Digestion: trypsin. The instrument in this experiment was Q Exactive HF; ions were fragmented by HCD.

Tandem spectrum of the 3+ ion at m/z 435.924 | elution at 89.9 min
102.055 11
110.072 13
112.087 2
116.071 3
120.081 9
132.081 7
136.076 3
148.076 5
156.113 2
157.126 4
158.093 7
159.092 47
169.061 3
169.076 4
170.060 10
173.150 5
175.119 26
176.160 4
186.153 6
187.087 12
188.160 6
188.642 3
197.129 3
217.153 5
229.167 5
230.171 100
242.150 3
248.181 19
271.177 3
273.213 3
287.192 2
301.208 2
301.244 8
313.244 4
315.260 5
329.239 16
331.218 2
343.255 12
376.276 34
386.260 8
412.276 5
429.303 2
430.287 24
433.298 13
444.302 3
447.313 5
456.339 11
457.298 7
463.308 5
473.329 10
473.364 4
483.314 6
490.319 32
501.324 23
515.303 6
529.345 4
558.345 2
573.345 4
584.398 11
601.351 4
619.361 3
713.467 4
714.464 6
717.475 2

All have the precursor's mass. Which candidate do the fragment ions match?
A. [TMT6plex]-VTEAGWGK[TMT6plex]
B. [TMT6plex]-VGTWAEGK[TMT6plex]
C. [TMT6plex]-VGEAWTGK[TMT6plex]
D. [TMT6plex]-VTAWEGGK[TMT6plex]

[TMT6plex]-VTAWEGGK[TMT6plex], choice D. Counting the matched b and y ions gives 6 for A, 6 for B, 7 for C and 9 for D.

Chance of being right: 99%
Marked peaks: 376.276 y1 +K[TMT6plex], 188.642 y1²⁺, 433.298 y2 +G, 217.153 y2²⁺, 490.319 y3 +G, 619.361 y4 +E, 329.239 b1 +[TMT6plex]-V, 430.287 b2 +T, 501.324 b3 +A, 601.351 y4-H2O, 412.276 b2-H2O, 483.314 b3-H2O, 301.244 a1, 473.329 a3, 102.055 E immonium, 159.092 W immonium, 230.171 whole tag